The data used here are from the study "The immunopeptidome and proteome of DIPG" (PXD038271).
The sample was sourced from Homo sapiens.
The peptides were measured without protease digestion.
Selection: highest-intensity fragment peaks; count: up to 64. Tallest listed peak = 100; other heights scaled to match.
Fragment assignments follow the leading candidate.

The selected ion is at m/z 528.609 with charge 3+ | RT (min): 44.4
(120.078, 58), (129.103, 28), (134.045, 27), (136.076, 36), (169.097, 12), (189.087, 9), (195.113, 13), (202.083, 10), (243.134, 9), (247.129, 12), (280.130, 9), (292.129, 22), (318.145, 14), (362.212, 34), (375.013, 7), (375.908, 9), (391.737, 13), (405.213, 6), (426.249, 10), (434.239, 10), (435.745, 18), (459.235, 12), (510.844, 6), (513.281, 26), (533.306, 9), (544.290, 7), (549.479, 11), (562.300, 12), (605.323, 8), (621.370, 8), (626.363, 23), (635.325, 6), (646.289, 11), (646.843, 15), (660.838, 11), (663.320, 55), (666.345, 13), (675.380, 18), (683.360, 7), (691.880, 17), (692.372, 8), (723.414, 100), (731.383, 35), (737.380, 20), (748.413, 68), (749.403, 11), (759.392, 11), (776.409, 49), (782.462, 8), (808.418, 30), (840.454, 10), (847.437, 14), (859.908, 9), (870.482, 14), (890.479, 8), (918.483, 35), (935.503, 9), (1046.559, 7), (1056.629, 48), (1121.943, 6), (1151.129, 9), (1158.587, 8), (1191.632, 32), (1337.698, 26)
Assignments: 134.045 [y1], 136.076 [immonium Y], 202.083 [b2], 247.129 [y2], 405.213 [int YQI], 434.239 [int AAKY], 459.235 [b4], 533.306 [int KYQI], 605.323 [b11^2+], 635.325 [a6], 646.289 [b6-17], 660.838 [b12-17^2+], 663.320 [b6], 666.345 [y5], 683.360 [y12-17^2+], 691.880 [y12^2+], 737.380 [y6], 748.413 [a7], 759.392 [b7-17], 776.409 [b7], 808.418 [y7], 847.437 [b8], 890.479 [a9], 918.483 [b9], 1046.559 [b10], 1191.632 [b11-18], 1337.698 [b12]
Best candidate: SNTRFGIAAKYQID 0.99
Calculated mass: 1582.8104 Da | Matched intensity: 45% | Backbone bonds with an ion: 10 of 13 | Source protein: Non-selective voltage-gated ion channel VDAC1 (VDAC1, P21796) | Measured neutral mass: 1582.805 Da | Order not fixed by the main ion series: S1-N2, T3-R4, F5-G6